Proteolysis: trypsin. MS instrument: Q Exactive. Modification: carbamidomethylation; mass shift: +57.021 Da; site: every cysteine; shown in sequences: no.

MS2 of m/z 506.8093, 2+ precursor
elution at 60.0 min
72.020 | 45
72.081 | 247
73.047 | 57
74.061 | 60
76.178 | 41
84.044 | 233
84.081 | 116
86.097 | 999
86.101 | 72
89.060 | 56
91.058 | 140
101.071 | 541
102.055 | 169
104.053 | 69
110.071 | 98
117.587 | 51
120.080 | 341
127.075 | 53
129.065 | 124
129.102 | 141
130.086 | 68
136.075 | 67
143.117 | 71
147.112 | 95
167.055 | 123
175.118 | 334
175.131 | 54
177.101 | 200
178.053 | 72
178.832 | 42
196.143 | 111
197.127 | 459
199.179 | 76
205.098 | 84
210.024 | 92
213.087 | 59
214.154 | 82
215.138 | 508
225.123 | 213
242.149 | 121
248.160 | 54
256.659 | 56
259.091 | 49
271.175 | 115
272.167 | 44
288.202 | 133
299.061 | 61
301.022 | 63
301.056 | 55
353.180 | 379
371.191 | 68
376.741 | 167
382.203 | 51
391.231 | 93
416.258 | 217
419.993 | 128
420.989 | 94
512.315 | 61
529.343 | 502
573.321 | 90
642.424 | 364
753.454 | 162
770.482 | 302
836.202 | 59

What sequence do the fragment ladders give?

From precursor m/z 506.8093 and charge 2+, the neutral mass comes to 1011.604 Da.

y ions, from the C-terminus, starting at water plus a proton (19.018):
y1 175.118: +156.100 = R
y2 288.202: +113.084 = L/I
y3 416.258: +128.056 = Q
y4 529.343: +113.085 = L/I
y5 642.424: +113.081 = L/I
y6 770.482: +128.058 = Q
Delta (MH+ - last y): 242.13 = tentatively E + L/I, or K + N, order unknown

The steps fix [242.13]QLLQLR, where a mass stands for residues that they leave open. Leu and Ile weigh the same, so both are written L.

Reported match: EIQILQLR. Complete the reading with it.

242.13: EI, 242.127 by calculation
Peptide mass: 1011.608 Da (calculated).

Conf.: confident, 99%
Matched peaks: 175.118: y1 +R | 288.202: y2 +L | 416.258: y3 +Q | 529.343: y4 +L | 642.424: y5 +I | 770.482: y6 +Q | 371.191: b3 +EIQ | 271.175: y2-NH3 | 512.315: y4-NH3 | 256.659: y4-NH3²⁺ | 753.454: y6-NH3 | 225.123: b2-H2O | 353.180: b3-H2O | 102.055: a1 | 215.138: a2 | 214.154: internal-IQ-CO | 242.149: internal-IQ | 84.044: immonium E-H2O | 86.097: immonium L/I | 101.071: immonium Q